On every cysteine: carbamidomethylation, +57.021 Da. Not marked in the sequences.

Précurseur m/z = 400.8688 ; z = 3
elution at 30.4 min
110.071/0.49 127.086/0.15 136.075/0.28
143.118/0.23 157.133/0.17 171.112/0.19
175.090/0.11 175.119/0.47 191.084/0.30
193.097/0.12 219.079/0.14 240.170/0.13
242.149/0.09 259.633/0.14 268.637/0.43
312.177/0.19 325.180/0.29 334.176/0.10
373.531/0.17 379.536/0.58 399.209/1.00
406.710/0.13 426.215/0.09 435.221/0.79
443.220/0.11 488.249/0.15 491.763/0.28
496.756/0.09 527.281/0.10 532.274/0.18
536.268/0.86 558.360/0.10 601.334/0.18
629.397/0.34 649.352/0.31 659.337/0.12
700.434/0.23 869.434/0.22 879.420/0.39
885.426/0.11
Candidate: M[+15.9949]AIGYLHSHR (confidence 0.99)
Calculated monoisotopic mass: 1199.5870 Da
Precursor mass error: -2.0 ppm
Backbone bonds with an ion: 9 of 9
Protein: Protein O-mannosyl-transferase 2 (POMT2, Q9UKY4)
Residues: 350-359
Precursor neutral mass: 1199.585 Da
Order taken from the database: none
Assignments:
- H immonium, 110.071
- Y immonium, 136.075
- int. IG-CO, 143.118
- int. IG, 171.112
- y1, 175.119
- a2, 191.084
- b2, 219.079
- int. AIG, 242.149
- y4-H2O^2+, 259.633
- y4^2+, 268.637
- y2, 312.177
- y5^2+, 325.180
- int. IGY, 334.176
- prec-CH4SO^3+, 379.536
- y3, 399.209
- y6^2+, 406.710
- y7-H2O^2+, 426.215
- y7^2+, 435.221
- b5-CH4SO, 488.249
- y8^2+, 491.763
- y9^2+, 527.281
- y4, 536.268
- b6-CH4SO, 601.334
- y5, 649.352
- y7, 869.434

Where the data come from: The sample analysed here came from Homo sapiens. The peptides come from proteins digested with trypsin. Fragmentation used: HCD.